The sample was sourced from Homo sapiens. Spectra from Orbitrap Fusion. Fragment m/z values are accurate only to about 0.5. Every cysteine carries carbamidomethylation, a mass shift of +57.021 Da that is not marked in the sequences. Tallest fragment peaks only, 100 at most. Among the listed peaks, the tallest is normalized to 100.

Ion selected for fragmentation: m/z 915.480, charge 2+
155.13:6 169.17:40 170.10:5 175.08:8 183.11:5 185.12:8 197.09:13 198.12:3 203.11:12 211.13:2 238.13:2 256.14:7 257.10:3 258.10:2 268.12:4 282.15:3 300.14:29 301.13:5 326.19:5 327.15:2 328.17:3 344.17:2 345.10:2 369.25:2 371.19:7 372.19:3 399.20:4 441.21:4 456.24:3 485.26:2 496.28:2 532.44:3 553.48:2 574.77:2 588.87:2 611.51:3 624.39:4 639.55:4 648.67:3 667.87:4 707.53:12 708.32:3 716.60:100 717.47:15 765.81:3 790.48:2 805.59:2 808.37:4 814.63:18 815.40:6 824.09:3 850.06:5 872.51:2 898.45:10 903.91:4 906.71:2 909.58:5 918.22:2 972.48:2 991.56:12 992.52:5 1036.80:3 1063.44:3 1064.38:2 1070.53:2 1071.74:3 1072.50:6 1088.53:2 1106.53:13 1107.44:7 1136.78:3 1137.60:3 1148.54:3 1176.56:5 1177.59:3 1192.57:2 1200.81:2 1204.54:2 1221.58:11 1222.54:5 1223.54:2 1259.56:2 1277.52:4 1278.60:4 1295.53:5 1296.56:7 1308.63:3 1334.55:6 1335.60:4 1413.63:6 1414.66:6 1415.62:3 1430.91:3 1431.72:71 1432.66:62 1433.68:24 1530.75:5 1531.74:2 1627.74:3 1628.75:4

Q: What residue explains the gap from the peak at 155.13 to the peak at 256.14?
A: The step is 101.01; threonine (T) has residue mass 101.05 and matches it.

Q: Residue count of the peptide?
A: Peptide length = 17 residues.

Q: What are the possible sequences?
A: MAPVPLDDSNR[Label:13C(6)15N(4)]PASLTK[Label:13C(6)15N(2)], high

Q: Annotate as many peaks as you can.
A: 155.13 is y1; 175.08 is a2; 185.12 is b2-H2O; 203.11 is b2; 238.13 is y2-H2O; 256.14 is y2; 282.15 is b3-H2O; 300.14 is b3; 369.25 is y3; 371.19 is a4; 399.20 is b4; 456.24 is y4; 496.28 is b5; 624.39 is y6; 667.87 is y12++; 707.53 is y13-H2O++; 716.60 is y13++; 790.48 is y7; 814.63 is y15++; 898.45 is a9; 991.56 is y9; 992.52 is y9 iso1; 1088.53 is y10-H2O; 1106.53 is y10; 1107.44 is y10 iso1; 1204.54 is y11-NH3; 1221.58 is y11; 1222.54 is y11 iso1; 1413.63 is y13-H2O; 1431.72 is y13; 1432.66 is y13 iso1; 1530.75 is y14; 1531.74 is y14 iso1

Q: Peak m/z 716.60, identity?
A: Assignment for m/z 716.60: y13++, i.e. the last 13 residues (PLDDSNRPASLTK), charge 2+.